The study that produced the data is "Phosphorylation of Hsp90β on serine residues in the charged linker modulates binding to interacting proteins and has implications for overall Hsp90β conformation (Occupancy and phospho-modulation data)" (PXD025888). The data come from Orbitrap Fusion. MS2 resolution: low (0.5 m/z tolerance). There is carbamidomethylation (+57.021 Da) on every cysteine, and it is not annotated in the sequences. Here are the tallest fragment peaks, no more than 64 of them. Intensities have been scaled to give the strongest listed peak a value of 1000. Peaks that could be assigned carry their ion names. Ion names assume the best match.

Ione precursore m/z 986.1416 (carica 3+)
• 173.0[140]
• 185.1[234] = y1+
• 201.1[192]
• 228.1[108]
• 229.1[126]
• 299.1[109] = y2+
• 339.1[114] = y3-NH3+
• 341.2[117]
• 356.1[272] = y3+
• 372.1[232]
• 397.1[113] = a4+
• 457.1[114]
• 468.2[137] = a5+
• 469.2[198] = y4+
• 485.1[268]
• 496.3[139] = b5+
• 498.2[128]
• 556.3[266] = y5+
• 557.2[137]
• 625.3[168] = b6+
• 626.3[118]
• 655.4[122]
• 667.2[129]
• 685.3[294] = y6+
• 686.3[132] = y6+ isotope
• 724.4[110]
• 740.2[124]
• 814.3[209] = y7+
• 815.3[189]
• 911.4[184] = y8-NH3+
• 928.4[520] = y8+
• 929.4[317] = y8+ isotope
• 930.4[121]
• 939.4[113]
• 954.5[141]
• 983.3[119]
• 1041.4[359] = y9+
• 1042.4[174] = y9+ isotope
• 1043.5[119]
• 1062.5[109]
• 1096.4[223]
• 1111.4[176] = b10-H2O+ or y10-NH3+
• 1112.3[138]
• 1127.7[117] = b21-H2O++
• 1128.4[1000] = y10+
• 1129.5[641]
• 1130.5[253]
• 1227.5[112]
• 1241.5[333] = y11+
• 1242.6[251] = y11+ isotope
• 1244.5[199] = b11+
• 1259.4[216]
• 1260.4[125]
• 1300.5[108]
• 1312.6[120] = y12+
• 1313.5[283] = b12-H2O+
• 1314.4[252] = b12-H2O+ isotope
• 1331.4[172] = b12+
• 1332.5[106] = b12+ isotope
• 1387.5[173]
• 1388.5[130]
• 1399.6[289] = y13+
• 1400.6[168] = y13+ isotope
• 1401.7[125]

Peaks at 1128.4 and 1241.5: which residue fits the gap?
The gap is 113.1, which matches leucine or isoleucine (L/I), residue mass 113.1.

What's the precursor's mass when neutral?
That works out to 2955.403 Da: (m/z − 1.00728) × 3.

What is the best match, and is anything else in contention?
GFGYAEFEDLDSLLSALSLNEESLGNR(+10.01)
Estimated probability: 0.99

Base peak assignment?
For m/z 1128.4, the assignment is y10+: the last 10 residues (SLNEESLGNR), charge 1+.

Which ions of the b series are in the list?
b5, b6, b11 and b12.

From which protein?
Eukaryotic translation initiation factor 4B (EIF4B, P23588), residues 138 to 164.

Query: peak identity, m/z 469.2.
The identity of the m/z 469.2 peak is y4+: the last 4 residues (LGNR), charge 1+.